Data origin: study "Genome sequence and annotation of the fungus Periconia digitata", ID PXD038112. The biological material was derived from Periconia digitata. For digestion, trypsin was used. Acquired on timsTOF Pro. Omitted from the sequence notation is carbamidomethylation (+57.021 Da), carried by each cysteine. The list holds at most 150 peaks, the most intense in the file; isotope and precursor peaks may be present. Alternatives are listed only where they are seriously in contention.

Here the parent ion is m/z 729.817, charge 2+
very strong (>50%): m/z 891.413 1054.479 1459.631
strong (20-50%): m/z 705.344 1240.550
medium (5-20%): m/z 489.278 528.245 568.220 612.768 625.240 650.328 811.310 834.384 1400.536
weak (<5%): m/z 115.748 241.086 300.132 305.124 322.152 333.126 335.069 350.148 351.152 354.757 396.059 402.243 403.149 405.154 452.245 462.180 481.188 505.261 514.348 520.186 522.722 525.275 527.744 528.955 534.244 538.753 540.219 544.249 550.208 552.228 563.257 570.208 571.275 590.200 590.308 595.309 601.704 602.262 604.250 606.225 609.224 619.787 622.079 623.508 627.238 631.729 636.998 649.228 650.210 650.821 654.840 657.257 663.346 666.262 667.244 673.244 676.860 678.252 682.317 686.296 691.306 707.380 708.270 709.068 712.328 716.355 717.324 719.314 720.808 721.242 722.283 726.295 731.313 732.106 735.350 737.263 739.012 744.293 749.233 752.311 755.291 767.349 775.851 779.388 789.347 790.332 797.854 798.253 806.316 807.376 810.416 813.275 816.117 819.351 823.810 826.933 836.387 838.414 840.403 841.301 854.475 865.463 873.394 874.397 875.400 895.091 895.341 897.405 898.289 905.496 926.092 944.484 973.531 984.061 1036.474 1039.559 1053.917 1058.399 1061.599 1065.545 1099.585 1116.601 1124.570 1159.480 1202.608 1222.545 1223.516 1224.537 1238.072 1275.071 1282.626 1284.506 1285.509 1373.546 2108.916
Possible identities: {"SMW(+15.99)FGESESNIR": "95%"}
PTMs: oxidation on W3; Elemental formula: C62H91N17O22S; Bond coverage: 9 of 11; Protein: Cell division control protein 48 (PDIGIT_LOCUS14113, A0A9W4XYZ5); Observed mass: 1457.619 Da; Peptide ends: one end was not made by the enzyme
Interpreted peaks:
m/z 402.243: y3+
m/z 489.278: y4+
m/z 705.344: y6+
m/z 834.384: y7+
m/z 891.413: y8+
m/z 1240.550: y10+
m/z 686.296: y11++
m/z 568.220: b4+
m/z 625.240: b5+
m/z 841.301: b7+
m/z 1284.506: b11+
m/z 873.394: y8-H2O+
m/z 1222.545: y10-H2O+
m/z 1223.516: y10-NH3+
m/z 403.149: b3-H2O+
m/z 550.208: b4-H2O+
m/z 720.808: parent-H2O++
m/z 322.152: W(+15.99)F-CO internal
m/z 350.148: W(+15.99)F internal
m/z 481.188: MW(+15.99)F internal
m/z 351.152: W(+15.99)F internal M+1
m/z 874.397: y8-H2O+ M+1
m/z 1285.509: b11+ M+1